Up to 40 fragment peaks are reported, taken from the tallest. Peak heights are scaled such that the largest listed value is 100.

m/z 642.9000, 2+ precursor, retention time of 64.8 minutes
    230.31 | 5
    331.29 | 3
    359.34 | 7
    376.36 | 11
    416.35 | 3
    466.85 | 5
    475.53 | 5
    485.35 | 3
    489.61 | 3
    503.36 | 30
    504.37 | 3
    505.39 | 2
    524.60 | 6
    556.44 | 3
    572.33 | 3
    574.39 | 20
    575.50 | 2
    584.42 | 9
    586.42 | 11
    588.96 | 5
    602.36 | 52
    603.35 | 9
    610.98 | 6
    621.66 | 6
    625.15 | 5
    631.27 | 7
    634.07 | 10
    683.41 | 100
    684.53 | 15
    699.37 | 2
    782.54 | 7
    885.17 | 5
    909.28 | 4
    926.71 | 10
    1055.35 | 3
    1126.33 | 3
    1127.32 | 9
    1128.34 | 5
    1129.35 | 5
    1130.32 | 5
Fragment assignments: 683.41 y4, 602.36 b4, 503.36 b3, 574.39 a4, 684.53 y4 isotope, 376.36 y1, 586.42 y3, 926.71 y7, 634.07 prec-H2O 2+, 603.35 b4 isotope, 584.42 b4-H2O, 782.54 y5, 416.35 b2, 485.35 b3-H2O, 504.37 b3 isotope, 331.29 a1, 699.37 b5
Suggested sequence: (tmt)-EGSVPPLK(tmt) (0.99)
Modifications: a TMT 6/10/11-plex tag on the N-terminus and a TMT 6/10/11-plex tag on K8
Elemental formula: C53[13C]8H103N11[15N]2O16
Calculated monoisotopic mass: 1283.7855 Da
Precursor error: -0.0 ppm
Backbone bonds with an ion: 6 of 7
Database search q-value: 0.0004
Source protein: Cell adhesion molecule 3 (CADM3, Q8N126)
Neutral mass: 1283.785 Da
Residues the ladder does not order: P6-L7

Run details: The sample was obtained from Homo sapiens. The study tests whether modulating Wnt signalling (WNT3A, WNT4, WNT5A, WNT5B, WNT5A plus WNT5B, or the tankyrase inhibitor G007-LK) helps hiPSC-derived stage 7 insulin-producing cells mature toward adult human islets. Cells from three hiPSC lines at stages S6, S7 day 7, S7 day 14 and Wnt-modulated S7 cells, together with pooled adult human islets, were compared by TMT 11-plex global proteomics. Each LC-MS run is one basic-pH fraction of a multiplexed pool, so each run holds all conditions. The proteins had been digested by trypsin. Fragmentation was carried out by CID, with Orbitrap Fusion as the instrument. Fragment tolerance: 0.5 m/z.